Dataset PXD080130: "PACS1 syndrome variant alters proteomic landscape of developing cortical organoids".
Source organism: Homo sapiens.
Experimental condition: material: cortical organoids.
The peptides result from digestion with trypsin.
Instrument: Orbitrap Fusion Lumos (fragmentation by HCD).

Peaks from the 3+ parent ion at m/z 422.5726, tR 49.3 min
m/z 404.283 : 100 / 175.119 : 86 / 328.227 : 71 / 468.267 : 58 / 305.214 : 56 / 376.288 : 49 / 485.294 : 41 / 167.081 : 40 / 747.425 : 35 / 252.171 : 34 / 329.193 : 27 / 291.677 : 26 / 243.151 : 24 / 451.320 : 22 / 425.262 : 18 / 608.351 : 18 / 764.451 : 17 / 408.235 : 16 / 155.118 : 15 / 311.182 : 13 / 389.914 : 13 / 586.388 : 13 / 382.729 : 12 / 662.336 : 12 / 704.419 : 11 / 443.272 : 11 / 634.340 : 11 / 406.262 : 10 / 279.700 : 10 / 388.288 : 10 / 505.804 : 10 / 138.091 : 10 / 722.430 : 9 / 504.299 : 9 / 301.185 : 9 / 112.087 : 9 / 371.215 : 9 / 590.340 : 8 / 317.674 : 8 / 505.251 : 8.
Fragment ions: 112.087 Imm-R-NH3; 175.119 y1; 243.151 y4(2+); 291.677 y5(2+); 305.214 whole tag; 311.182 internal PGR; 371.215 y3-NH3; 376.288 a1; 382.729 y7-H3PO4(2+); 389.914 precursor-H3PO4(3+); 404.283 b1; 408.235 internal PPGR; 468.267 y4-NH3; 485.294 y4; 586.388 b3-H3PO4; 764.451 y7-H3PO4
Putative peptide: [TMTpro]-VLS[Phospho]PPGRR
ID confidence: 99%
Modified residues: a TMTpro tag on the N-terminus and phosphorylation on S3 | Precursor error: -1.4 ppm | Matched intensity: 56% | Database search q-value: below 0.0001 | From protein: Thioredoxin reductase 3 (TXNRD3, Q86VQ6) | Position in protein: 30-37 | Protein's organism: Homo sapiens | Neutral mass: 1264.696 Da | Order not fixed by the main ion series: L2-S3, P5-R7